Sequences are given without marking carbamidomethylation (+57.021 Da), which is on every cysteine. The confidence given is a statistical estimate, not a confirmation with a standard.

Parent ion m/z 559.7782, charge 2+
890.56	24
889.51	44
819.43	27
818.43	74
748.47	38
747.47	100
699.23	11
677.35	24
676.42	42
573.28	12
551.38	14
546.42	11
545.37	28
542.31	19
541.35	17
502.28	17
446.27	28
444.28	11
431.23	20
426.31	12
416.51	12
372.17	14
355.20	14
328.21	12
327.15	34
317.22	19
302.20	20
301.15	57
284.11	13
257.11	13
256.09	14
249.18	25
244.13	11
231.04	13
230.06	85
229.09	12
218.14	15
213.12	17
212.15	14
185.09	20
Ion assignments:
747.47,y7
230.06,b2
818.43,y8
301.15,b3
889.51,y9
676.42,y6
748.47,y7+i
545.37,y5
446.27,y4
819.43,y8+i
890.56,y9+i
677.35,y6+i
317.22,y3
502.28,y10²⁺
213.12,b2-NH3
218.14,y2
355.20,b4-NH3
212.15,b2-H2O
372.17,b4
284.11,b3-NH3
546.42,y5+i
Sequence: DNAAAMVEVAK
Match probability: 99%
Elemental formula: C46H79N13O17S
Error: -1.7 ppm
Explained intensity: 70%
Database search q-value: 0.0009

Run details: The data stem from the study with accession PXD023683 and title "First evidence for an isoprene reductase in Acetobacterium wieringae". Recorded for this sample: organism: enrichment culture (Acetobacterium wieringae and Comamonas sp.); material: cells; medium: H2/bicarbonate minimal medium; treatment: isoprene; time: 10 days. The proteins had been digested by trypsin. Fragment spectra were generated by HCD and measured on Orbitrap Fusion Lumos. Low-resolution MS/MS; allow 0.5 m/z on fragment masses.